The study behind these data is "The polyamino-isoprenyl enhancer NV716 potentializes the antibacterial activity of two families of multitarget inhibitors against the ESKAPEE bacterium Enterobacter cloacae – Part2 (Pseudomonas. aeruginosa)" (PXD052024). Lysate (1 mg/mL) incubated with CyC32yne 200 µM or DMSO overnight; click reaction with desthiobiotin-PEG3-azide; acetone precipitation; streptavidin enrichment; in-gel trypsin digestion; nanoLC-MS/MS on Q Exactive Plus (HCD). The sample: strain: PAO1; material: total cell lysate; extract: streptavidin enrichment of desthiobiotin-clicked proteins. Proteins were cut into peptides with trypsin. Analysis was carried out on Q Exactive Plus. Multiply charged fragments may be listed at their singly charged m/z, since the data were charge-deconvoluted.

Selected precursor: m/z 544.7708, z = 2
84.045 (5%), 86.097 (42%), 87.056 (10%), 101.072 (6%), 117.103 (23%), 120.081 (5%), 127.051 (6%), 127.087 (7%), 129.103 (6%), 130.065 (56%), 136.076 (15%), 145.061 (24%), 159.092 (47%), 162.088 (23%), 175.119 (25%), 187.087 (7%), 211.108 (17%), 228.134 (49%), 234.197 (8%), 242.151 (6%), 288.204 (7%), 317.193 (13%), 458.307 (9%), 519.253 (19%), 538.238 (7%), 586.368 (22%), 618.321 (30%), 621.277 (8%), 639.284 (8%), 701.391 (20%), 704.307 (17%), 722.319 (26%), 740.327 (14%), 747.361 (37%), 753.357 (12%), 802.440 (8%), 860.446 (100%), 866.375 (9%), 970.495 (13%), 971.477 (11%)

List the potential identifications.
GDNTDGAGLLR
Assignment confidence: 99%
Alternatives: none found

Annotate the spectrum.
86.097  imm L/I
175.119  y(1)
145.061  a(2)
586.368  y(6)
701.391  y(7)
87.056  imm N
458.307  y(4)
802.440  y(8)
288.204  y(2)
242.151  int(AGL)

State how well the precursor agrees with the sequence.
Theoretical m/z = 544.7702, thus error = +1.1 ppm.